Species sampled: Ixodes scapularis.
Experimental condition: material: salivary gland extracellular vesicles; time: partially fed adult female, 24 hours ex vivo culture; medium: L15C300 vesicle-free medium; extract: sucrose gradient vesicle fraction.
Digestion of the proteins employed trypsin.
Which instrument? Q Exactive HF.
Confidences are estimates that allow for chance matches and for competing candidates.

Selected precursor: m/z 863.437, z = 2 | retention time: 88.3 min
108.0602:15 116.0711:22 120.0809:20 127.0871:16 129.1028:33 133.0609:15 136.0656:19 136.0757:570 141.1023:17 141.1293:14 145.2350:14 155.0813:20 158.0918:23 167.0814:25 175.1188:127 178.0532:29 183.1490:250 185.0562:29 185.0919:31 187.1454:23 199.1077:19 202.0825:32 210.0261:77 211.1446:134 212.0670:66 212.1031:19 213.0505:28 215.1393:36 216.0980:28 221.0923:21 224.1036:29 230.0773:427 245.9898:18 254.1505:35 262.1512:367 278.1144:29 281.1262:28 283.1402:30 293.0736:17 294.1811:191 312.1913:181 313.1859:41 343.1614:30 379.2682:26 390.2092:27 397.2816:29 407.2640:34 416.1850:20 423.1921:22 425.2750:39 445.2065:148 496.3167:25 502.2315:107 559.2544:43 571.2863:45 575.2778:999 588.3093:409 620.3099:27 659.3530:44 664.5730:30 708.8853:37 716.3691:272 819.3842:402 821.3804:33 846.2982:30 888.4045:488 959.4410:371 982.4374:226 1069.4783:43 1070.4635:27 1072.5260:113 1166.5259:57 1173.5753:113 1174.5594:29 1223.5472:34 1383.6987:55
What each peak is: 158.0918 [y1-NH3]; 175.1188 [y1]; 183.1490 [int IP-CO]; 187.1454 [int IT-CO]; 199.1077 [int PT]; 202.0825 [a2]; 211.1446 [int IP]; 212.0670 [b2-H2O]; 213.0505 [b2-NH3]; 215.1393 [int IT]; 230.0773 [b2]; 262.1512 [y2]; 294.1811 [int PIT-H2O]; 312.1913 [int PIT]; 343.1614 [b3]; 425.2750 [int IPIT]; 575.2778 [y5]; 888.4045 [y8]; 959.4410 [y9]; 1072.5260 [y10]; 1173.5753 [y11]; 1383.6987 [y13]
ID: DNIPITIAPTDPTDSR 99%
PTMs: none; Molecular formula: C73H120N20O28; Intensity explained: 54%; Backbone bonds with an ion: 9 of 15; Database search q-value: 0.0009; From protein: Putative ras-related protein rab-11a (A0A4D5RYG6); Protein positions: 194-209; Taxon: Ixodes scapularis; Measured neutral mass: 1724.859 Da; Order not fixed by the main ion series: D1-N2, P4-I5, P9-D11, P12-D14